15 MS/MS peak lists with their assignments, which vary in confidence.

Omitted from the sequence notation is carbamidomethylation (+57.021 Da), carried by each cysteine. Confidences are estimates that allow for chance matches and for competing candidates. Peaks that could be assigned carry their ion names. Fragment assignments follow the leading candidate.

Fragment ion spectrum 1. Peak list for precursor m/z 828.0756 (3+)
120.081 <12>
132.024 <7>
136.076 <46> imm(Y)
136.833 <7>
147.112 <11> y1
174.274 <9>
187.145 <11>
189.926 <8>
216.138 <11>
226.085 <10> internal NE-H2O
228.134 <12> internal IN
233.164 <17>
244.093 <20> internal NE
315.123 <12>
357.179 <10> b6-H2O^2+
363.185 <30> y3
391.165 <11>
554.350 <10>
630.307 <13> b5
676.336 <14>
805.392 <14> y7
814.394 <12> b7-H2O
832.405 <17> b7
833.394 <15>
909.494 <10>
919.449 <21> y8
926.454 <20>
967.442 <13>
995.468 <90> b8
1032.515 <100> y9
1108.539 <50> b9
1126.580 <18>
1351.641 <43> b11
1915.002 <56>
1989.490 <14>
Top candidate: RIDMNTTYINEVINEAEISEK [probable] / RLDMNTTYINEVINEAEISEK [outside chance]
I/L variants: identical fragment masses.
Mass error: -0.3 ppm

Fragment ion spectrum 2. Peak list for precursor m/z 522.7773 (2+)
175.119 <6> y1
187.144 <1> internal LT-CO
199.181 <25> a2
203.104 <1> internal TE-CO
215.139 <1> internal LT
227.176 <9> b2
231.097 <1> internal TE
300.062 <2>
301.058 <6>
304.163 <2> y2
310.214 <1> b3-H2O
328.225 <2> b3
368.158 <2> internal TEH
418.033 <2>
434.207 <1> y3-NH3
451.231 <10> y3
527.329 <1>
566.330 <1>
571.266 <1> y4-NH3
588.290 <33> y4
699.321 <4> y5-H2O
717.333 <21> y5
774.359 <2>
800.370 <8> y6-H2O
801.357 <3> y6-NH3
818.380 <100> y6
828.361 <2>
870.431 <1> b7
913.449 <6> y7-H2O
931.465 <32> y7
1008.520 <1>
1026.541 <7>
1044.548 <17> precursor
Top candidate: LLTEHFER [secure]
Mass error: +0.1 ppm
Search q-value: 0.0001

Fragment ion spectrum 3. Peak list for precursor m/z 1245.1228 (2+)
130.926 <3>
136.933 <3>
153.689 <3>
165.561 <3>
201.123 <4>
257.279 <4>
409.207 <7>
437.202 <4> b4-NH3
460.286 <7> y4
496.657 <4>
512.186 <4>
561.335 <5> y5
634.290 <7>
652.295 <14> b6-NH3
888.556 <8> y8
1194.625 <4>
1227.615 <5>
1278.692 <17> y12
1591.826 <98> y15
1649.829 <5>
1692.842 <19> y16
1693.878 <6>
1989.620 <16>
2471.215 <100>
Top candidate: QPDINTQTPTDSSTDTIITSVVR [probable]
Mass error: +0.7 ppm
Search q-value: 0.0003

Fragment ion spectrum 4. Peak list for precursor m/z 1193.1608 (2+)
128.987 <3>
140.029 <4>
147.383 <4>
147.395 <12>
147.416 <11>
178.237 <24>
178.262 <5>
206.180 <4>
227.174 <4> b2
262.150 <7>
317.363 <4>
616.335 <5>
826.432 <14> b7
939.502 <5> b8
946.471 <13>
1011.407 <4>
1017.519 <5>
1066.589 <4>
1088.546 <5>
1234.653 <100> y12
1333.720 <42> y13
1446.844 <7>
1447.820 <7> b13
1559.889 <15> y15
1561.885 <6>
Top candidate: LLEENQVLIVPAQQHDGLVAAK [probable]
Mass error: +0.3 ppm
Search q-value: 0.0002

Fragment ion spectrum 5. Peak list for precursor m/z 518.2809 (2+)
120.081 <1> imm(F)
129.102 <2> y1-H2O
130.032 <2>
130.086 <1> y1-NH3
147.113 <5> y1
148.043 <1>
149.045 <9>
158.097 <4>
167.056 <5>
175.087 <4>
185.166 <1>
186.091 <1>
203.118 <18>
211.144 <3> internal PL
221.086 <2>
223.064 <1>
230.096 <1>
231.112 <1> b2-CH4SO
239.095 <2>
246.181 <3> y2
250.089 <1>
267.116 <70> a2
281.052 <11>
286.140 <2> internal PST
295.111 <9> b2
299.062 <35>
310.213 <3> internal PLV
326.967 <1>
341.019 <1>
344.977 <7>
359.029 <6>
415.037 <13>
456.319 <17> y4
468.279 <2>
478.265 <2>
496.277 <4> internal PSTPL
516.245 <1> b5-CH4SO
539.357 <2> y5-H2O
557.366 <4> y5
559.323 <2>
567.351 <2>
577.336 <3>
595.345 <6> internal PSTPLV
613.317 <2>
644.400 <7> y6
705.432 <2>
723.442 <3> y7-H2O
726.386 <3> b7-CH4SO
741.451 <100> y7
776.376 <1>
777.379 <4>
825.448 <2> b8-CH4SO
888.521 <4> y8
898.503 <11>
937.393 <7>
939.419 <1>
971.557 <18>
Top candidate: M[+15.9949]FPSTPLVK [secure]
Mass error: +0.2 ppm
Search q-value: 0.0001

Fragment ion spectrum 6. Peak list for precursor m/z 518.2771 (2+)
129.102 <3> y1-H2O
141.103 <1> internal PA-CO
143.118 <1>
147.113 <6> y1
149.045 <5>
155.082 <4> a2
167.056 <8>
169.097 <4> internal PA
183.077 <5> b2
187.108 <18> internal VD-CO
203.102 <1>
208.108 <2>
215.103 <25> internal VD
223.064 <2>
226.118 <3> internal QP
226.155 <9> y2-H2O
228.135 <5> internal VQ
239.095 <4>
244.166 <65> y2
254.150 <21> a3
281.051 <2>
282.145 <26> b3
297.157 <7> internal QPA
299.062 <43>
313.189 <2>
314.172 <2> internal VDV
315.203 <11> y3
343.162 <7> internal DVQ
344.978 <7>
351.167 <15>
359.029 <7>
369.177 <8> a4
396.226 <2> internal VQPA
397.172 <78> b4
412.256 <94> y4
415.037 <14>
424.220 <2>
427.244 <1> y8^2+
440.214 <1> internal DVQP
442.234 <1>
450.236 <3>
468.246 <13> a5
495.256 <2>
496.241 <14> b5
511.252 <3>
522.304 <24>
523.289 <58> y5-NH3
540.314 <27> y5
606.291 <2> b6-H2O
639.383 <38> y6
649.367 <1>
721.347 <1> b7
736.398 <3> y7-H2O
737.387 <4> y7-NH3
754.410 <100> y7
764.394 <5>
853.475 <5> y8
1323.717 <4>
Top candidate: [-17.0265]-QAVDVQPAPK [secure]
Mass error: -0.0 ppm
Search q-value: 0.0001

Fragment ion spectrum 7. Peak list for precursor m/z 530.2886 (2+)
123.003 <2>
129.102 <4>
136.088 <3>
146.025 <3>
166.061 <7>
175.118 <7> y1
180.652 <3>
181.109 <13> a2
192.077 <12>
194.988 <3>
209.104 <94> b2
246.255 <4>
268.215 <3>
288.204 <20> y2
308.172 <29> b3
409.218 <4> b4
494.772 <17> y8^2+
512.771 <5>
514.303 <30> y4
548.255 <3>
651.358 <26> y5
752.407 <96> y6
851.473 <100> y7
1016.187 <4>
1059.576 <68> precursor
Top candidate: AHVTHPELR [secure]
Mass error: +0.5 ppm
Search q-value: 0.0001

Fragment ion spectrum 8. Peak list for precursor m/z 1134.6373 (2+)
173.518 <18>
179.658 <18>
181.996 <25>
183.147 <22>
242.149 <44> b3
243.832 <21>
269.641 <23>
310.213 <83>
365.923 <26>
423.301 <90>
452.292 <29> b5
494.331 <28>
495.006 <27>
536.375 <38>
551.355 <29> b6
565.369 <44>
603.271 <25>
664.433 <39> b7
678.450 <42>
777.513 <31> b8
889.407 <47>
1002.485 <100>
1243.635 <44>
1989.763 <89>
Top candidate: VAAPIVLLPGTAFEASQILQVM [uncertain]

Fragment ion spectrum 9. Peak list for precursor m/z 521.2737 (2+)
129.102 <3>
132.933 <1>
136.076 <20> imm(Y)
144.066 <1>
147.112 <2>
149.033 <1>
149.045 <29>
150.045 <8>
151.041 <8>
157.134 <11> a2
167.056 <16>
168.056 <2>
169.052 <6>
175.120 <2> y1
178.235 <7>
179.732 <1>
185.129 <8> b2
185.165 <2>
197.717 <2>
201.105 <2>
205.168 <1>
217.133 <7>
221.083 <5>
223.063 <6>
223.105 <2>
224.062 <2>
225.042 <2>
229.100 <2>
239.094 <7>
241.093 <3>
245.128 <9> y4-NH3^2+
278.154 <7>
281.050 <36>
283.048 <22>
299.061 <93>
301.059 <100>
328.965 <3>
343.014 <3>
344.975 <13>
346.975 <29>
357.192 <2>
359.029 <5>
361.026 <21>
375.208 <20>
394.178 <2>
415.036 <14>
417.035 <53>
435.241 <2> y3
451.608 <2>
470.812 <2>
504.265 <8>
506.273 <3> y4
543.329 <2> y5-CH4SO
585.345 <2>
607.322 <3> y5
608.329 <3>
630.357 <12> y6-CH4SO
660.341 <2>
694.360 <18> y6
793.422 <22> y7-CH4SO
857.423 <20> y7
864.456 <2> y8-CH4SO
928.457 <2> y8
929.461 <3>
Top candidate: LAYSTAIM[+15.9949]R [probable]
Mass error: +0.4 ppm
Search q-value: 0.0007

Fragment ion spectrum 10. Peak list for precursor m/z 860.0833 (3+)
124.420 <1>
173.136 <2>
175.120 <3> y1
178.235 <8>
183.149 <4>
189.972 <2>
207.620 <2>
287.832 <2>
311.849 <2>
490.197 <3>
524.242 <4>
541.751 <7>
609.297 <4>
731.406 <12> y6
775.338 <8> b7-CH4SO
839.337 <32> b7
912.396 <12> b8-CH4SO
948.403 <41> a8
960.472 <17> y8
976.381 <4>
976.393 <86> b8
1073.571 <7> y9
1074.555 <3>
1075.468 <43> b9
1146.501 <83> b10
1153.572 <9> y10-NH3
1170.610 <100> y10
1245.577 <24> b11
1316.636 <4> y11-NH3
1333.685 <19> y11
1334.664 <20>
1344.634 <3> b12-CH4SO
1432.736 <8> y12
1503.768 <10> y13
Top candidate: M[+15.9949]RYEAGDHVAVYPINDTNLVER [probable]
Mass error: -0.0 ppm
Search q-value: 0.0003

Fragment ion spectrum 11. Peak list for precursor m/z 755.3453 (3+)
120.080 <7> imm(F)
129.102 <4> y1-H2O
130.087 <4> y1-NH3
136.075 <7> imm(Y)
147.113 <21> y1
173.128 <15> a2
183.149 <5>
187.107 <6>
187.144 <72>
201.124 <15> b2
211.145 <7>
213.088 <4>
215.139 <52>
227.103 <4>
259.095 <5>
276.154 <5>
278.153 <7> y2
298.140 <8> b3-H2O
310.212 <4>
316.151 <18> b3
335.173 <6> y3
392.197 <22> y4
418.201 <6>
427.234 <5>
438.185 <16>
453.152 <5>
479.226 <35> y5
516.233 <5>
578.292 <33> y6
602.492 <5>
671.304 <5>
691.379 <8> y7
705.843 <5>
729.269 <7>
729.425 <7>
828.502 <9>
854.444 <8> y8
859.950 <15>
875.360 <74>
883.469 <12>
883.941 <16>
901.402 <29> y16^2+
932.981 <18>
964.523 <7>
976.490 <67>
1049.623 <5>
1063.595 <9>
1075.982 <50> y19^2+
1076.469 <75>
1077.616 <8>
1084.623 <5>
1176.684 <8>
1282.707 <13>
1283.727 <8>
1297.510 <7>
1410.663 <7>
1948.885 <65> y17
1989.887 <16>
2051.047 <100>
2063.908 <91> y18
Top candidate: ISDFGMSREEEEYIVSGGMK [secure]
Mass error: +0.2 ppm
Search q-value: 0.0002

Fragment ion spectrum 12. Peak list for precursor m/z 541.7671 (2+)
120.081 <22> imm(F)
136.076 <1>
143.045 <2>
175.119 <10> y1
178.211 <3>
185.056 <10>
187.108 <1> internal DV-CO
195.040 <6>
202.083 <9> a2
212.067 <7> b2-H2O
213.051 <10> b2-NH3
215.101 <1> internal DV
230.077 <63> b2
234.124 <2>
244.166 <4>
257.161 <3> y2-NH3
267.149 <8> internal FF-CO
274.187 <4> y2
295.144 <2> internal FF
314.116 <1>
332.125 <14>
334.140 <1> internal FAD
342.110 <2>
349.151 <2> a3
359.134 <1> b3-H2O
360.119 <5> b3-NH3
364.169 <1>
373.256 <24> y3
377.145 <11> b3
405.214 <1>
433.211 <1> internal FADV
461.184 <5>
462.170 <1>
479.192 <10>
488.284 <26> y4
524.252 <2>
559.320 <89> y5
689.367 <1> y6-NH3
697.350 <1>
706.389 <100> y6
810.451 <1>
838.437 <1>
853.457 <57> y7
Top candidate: DNFFADVVR [secure]
Mass error: +0.4 ppm
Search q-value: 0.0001

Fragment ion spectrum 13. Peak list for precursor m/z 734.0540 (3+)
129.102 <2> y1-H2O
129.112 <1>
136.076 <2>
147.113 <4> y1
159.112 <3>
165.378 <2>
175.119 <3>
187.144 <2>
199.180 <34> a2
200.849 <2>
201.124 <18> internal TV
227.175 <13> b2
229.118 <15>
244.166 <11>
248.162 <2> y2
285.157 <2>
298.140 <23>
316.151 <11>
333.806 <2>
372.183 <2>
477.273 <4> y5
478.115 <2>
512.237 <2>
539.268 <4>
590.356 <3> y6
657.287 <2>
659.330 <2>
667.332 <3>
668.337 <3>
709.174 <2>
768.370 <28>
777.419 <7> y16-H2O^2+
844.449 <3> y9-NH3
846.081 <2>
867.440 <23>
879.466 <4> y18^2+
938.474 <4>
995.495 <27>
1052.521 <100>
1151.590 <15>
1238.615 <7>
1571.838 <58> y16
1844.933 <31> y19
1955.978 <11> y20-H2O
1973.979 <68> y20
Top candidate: LIESADPTVRDAAAEALGTATK [probable]
Mass error: +0.9 ppm
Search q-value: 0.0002

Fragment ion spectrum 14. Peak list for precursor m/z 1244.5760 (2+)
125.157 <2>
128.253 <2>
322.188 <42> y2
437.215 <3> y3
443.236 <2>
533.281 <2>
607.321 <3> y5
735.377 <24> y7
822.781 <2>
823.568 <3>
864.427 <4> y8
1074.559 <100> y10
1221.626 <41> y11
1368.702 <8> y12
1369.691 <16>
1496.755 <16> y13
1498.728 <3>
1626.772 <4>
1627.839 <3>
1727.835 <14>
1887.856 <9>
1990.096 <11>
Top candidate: LGSENTCTEQFFPLEGAGIDFR [probable]
Mass error: -0.1 ppm
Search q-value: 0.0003

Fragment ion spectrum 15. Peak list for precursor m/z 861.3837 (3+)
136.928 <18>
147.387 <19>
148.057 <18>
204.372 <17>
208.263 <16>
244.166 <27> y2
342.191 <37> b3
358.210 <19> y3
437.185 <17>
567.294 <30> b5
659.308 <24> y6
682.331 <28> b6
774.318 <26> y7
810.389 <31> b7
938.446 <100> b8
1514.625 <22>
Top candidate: RNAPQDQQIENEQEQDGEDNPK [probable]
Mass error: +0.6 ppm
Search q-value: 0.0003

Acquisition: Species in the dataset: Spodoptera frugiperda and Trichoplusia ni. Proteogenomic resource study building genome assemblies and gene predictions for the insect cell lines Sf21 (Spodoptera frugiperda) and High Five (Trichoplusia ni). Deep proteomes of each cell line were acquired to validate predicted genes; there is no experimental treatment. The sample was digested using trypsin. Peaks come from MaxQuant's processed lists, in which most multiply charged fragments are given as 1+.